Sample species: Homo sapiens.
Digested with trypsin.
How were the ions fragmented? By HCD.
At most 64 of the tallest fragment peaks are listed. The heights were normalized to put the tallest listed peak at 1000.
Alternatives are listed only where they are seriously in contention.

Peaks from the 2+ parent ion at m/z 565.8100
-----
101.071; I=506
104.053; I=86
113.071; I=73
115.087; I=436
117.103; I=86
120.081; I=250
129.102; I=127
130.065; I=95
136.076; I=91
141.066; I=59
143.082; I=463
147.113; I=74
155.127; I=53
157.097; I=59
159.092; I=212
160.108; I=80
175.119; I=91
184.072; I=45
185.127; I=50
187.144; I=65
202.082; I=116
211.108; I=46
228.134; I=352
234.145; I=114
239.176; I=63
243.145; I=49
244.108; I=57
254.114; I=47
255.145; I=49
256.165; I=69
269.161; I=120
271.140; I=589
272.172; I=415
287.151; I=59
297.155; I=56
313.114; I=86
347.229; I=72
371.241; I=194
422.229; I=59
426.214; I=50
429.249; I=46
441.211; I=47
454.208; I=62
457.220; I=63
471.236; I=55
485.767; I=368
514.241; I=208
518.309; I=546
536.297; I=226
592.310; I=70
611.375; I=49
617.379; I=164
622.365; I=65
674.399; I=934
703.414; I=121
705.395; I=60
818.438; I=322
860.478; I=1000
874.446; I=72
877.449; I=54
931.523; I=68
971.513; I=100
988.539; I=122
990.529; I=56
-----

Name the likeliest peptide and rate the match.
(+43.01)-VQWGVFVPR (0.99)

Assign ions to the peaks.
mz,ion
860.478,y7
674.399,y6
271.140,b2
518.309,y4
101.071,Q immonium
143.082,b1
115.087,a1
272.172,y2
120.081,F immonium
159.092,W immonium
514.241,b4
371.241,y3
617.379,y5
129.102,GV-CO internal
988.539,y8
971.513,y8-NH3
175.119,y1
457.220,b3
157.097,GV internal
422.229,y7-NH3++
244.108,WG internal
471.236,QWGV internal
243.145,a2
255.145,y2-NH3
254.114,b2-NH3

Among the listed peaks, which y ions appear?
y1, y2, y3, y4, y5, y6, y7 and y8.